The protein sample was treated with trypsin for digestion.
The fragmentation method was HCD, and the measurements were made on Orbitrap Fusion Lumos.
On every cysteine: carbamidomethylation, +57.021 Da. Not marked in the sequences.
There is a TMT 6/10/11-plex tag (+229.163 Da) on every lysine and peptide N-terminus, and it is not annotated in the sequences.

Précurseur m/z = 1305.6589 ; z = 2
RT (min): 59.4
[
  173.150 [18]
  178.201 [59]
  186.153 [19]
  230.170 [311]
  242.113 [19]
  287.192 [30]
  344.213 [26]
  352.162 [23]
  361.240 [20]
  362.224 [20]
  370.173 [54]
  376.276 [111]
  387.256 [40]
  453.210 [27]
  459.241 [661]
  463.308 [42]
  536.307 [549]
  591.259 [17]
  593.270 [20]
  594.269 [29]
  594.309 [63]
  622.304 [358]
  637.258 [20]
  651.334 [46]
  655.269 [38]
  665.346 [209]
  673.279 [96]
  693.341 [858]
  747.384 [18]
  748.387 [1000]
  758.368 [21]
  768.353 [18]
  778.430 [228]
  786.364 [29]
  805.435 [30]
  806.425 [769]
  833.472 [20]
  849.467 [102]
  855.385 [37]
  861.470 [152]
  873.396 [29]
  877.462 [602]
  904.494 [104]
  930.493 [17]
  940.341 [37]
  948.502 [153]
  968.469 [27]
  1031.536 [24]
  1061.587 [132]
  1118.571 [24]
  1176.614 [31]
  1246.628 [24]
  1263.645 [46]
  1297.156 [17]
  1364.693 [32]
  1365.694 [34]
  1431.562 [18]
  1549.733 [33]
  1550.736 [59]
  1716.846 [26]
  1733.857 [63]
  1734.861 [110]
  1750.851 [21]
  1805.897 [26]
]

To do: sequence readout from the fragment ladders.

For precursor m/z 1305.6589 and charge 2+: neutral mass 2609.303 Da.

Beginning at water plus a proton (19.018), read the y ions from the C-terminus:
y1 376.276: +357.258 = K(+229.16)
y2 536.307: +160.031 = C(+57.02)
y3 651.334: +115.027 = D
y4 748.387: +97.053 = P
y5 861.470: +113.083 = L/I
y6 948.502: +87.032 = S
y7 1061.587: +113.085 = L/I
y8 1176.614: +115.027 = D
y9 1263.645: +87.031 = S
y10 1364.693: +101.048 = T
y? 1733.857: +369.164 = a gap (residues unknown)
Subtracting the last y ion from MH+: 876.45 = a gap (residues unknown)

Here is the b series, read from the N-terminus and starting from a proton (1.007):
b1 287.192: +286.185 = G with the terminal +229.16
b2 344.213: +57.021 = G
b3 459.241: +115.028 = D
b4 622.304: +163.063 = Y
b5 693.341: +71.037 = A
b6 806.425: +113.084 = L/I
b7 877.462: +71.037 = A
b9 1031.536: +154.074 = maybe G + P; order not shown
b10 1118.571: +87.035 = S
b11 1246.628: +128.057 = Q
b? 1549.733: +303.105 = a gap (residues unknown)

Together the steps give GGDYALA<gap 154.074>SQTSDLSLPDCK, with each open stretch written as its mass. Each L may be isoleucine.

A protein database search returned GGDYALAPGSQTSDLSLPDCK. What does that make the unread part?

- PG: calculated 154.074, observed 154.074
The whole peptide comes to 2609.305 Da, against 2609.303 measured.

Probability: 99%
Fragment matches: tag ion = 230.170; internal PGS = 242.113; b1 = 287.192; b2 = 344.213; internal PGSQ = 370.173; y1 = 376.276; b3 = 459.241; y2 = 536.307; a4 = 594.309; b4 = 622.304; y3 = 651.334; a5 = 665.346; b5 = 693.341; y4 = 748.387; a6 = 778.430; b6 = 806.425; a7 = 849.467; y5 = 861.470; b7 = 877.462; y6-H2O = 930.493; y6 = 948.502; b9 = 1031.536; y7 = 1061.587; b10 = 1118.571; y8 = 1176.614; b11 = 1246.628; y9 = 1263.645; p-NH3++ = 1297.156; y10 = 1364.693; y10 iso1 = 1365.694; b14 = 1549.733; b14 iso1 = 1550.736; y14-NH3 = 1716.846; y14 = 1733.857; y14 iso1 = 1734.861